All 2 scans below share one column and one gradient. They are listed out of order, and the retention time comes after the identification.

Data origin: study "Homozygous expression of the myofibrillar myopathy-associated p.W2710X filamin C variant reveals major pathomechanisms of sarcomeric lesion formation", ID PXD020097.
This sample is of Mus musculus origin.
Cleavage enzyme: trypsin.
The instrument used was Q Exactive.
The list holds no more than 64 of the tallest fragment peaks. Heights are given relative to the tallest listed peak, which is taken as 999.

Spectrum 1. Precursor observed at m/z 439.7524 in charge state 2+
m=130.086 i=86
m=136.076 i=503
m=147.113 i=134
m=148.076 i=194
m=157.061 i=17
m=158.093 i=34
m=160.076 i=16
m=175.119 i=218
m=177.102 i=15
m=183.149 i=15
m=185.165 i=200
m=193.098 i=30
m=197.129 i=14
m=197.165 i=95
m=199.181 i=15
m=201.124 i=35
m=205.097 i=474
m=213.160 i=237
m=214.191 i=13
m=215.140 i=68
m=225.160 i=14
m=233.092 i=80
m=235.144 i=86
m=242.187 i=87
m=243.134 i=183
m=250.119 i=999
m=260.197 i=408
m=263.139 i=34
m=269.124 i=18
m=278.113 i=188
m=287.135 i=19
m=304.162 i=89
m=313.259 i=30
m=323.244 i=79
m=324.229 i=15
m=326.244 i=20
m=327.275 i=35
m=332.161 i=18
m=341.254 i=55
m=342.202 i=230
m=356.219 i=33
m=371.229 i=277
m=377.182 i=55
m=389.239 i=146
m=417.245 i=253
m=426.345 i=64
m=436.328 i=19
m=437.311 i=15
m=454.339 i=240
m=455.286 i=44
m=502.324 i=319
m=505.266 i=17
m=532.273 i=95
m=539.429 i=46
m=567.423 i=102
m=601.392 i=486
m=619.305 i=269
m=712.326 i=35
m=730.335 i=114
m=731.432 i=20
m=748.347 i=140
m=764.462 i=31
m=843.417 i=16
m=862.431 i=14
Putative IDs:
1. [+57.0215]-GYVIELK - 90%
Marked peaks:
m=130.086 i=86 = y1-NH3+
m=136.076 i=503 = Imm-Y
m=147.113 i=134 = y1+
m=148.076 i=194 = ?
m=157.061 i=17 = ?
m=158.093 i=34 = ?
m=160.076 i=16 = ?
m=175.119 i=218 = ?
m=177.102 i=15 = ?
m=183.149 i=15 = ?
m=185.165 i=200 = int(VI-CO)
m=193.098 i=30 = ?
m=197.129 i=14 = ?
m=197.165 i=95 = ?
m=199.181 i=15 = ?
m=201.124 i=35 = ?
m=205.097 i=474 = ?
m=213.160 i=237 = int(VI)
m=214.191 i=13 = ?
m=215.140 i=68 = int(IE-CO)
m=225.160 i=14 = ?
m=233.092 i=80 = ?
m=235.144 i=86 = int(YV-CO)
m=242.187 i=87 = y2-H2O+
m=243.134 i=183 = int(IE)
m=250.119 i=999 = a2+
m=260.197 i=408 = y2+
m=263.139 i=34 = int(YV)
m=269.124 i=18 = ?
m=278.113 i=188 = b2+
m=287.135 i=19 = ?
m=304.162 i=89 = ?
m=313.259 i=30 = ?
m=323.244 i=79 = ?
m=324.229 i=15 = ?
m=326.244 i=20 = ?
m=327.275 i=35 = ?
m=332.161 i=18 = ?
m=341.254 i=55 = ?
m=342.202 i=230 = int(VIE)
m=356.219 i=33 = int(IEL)
m=371.229 i=277 = y3-H2O+
m=377.182 i=55 = b3+
m=389.239 i=146 = y3+
m=417.245 i=253 = ?
m=426.345 i=64 = ?
m=436.328 i=19 = ?
m=437.311 i=15 = ?
m=454.339 i=240 = ?
m=455.286 i=44 = int(VIEL)
m=502.324 i=319 = y4+
m=505.266 i=17 = int(YVIE)
m=532.273 i=95 = ?
m=539.429 i=46 = ?
m=567.423 i=102 = ?
m=601.392 i=486 = y5+
m=619.305 i=269 = b5+
m=712.326 i=35 = ?
m=730.335 i=114 = ?
m=731.432 i=20 = ?
m=748.347 i=140 = ?
m=764.462 i=31 = y6+
m=843.417 i=16 = ?
m=862.431 i=14 = ?
Recorded at 50.6 min

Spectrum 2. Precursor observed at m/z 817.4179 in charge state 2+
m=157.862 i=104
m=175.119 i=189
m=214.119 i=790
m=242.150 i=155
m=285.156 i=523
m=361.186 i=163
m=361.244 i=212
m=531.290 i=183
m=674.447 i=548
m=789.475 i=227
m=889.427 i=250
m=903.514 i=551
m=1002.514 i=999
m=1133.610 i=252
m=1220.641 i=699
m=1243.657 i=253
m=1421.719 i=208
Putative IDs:
1. VNAESTENN[+0.9840]SLLTIK - 98%
Marked peaks:
m=157.862 i=104 = ?
m=175.119 i=189 = ?
m=214.119 i=790 = b2+
m=242.150 i=155 = ?
m=285.156 i=523 = b3+
m=361.186 i=163 = ?
m=361.244 i=212 = y3+
m=531.290 i=183 = ?
m=674.447 i=548 = y6+
m=789.475 i=227 = y7+
m=889.427 i=250 = ?
m=903.514 i=551 = y8+
m=1002.514 i=999 = ?
m=1133.610 i=252 = y10+
m=1220.641 i=699 = y11+
m=1243.657 i=253 = ?
m=1421.719 i=208 = ?
Recorded at 55.6 min